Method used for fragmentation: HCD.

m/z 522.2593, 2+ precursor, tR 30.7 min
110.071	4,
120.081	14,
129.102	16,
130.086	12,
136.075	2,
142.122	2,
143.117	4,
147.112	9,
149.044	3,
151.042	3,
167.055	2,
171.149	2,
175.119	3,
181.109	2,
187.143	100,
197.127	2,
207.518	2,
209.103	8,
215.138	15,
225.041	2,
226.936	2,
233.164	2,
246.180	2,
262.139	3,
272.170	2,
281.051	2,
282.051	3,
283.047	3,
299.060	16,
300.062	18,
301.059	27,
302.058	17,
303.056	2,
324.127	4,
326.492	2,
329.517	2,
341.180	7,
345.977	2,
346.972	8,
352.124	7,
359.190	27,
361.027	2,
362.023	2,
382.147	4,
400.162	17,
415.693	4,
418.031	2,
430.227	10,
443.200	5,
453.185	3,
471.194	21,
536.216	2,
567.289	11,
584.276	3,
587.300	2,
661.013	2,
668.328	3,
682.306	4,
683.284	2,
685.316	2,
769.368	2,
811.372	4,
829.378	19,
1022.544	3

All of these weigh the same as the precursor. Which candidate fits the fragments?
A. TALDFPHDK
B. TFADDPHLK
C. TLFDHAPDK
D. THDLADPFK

C
Matched b and y ions stand at 2 for A, 1 for B, 8 for C and 1 for D.

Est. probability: 0.99
Assigned peaks: 147.112 [y1 +K], 262.139 [y2 +D], 359.190 [y3 +P], 430.227 [y4 +A], 567.289 [y5 +H], 682.306 [y6 +D], 829.378 [y7 +F], 215.138 [b2 +TL], 685.316 [b6], 129.102 [y1-18], 130.086 [y1-17], 341.180 [y3-18], 811.372 [y7-18], 197.127 [b2-18], 187.143 [a2], 181.109 [internal HA-28], 209.103 [internal HA], 324.127 [internal DHA], 400.162 [internal FDH], 471.194 [internal FDHA], 110.071 [imm. H], 120.081 [imm. F]